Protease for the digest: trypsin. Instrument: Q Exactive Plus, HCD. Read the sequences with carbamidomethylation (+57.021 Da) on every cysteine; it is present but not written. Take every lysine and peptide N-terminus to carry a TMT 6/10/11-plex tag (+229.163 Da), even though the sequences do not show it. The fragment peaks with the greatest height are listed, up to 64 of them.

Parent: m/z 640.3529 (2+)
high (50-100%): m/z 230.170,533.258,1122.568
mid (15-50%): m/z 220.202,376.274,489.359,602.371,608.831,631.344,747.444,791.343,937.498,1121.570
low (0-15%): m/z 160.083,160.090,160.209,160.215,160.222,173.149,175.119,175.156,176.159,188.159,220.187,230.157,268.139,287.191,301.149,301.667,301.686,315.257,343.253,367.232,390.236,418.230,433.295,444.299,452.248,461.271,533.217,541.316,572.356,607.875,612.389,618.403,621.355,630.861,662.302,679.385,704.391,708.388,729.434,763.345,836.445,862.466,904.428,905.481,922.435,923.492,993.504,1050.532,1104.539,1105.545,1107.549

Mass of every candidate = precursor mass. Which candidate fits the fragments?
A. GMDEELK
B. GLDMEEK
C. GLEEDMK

Answer A: GMDEELK.

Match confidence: 99%
Marked peaks: intact tag (230.170), b1 (287.191), y1 (376.274), a2 (390.236), b2 (418.230), y2 (489.359), b3 (533.258), y3 (618.403), precursor-H2O²⁺ (631.344), b4 (662.302), y4-H2O (729.434), y4 (747.444), a5 (763.345), b5 (791.343), y5 (862.466), b6 (904.428), y6 (993.504)